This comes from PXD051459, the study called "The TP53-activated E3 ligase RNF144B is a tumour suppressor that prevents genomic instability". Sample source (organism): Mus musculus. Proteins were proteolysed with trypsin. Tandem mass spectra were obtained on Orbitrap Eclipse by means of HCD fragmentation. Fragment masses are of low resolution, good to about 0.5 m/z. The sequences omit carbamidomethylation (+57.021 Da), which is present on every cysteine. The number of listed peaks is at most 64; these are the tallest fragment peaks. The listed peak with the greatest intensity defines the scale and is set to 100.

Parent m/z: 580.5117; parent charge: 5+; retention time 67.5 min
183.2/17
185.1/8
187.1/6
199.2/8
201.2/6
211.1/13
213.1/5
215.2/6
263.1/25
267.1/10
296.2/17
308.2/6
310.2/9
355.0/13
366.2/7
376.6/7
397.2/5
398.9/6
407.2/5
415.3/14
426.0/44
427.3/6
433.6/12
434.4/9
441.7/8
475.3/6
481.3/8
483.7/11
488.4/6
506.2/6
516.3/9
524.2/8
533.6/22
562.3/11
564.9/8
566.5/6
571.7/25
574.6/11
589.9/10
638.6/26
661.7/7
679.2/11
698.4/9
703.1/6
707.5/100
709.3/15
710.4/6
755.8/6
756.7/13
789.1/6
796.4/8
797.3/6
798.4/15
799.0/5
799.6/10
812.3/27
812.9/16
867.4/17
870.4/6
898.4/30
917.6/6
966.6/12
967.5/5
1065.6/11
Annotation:
y_5: 475.3
y_7 +PH: 709.3
y_8 +S: 796.4
y_8^2+: 398.9
y_9 +A: 867.4
y_9^2+: 434.4
y_10 +V: 966.6
y_11 +V: 1065.6
y_11^2+: 533.6
y_13^2+ +PI: 638.6
y_13^3+: 426.0
b_3 +GLH: 308.2
b_4 +V: 407.2
b_5 +V: 506.2
b_11^2+: 679.2
b_12^2+ +G: 707.5
b_14^2+ +PL: 812.3
b_16^2+ +PI: 917.6
b_5-H2O: 488.4
y_12^2+ or b_10-H2O^2+: 589.9
y_7 M+1: 710.4
y_10 M+1: 967.5
Peptide candidates:
1. GLHVVEFREECGPLPIVVASPHGALSK [99%]
PTMs: only the fixed ones
Calculated mass: 2897.5222 Da
Mass error: -0.0 ppm
Matched intensity: 46%
Backbone bonds with an ion: 12 of 26
Species: Mus musculus
Measured neutral mass: 2897.522 Da
Order not shown by the fragments: G1-H3, E6-C11, P13-L14, P15-I16, P21-H22, G23-K27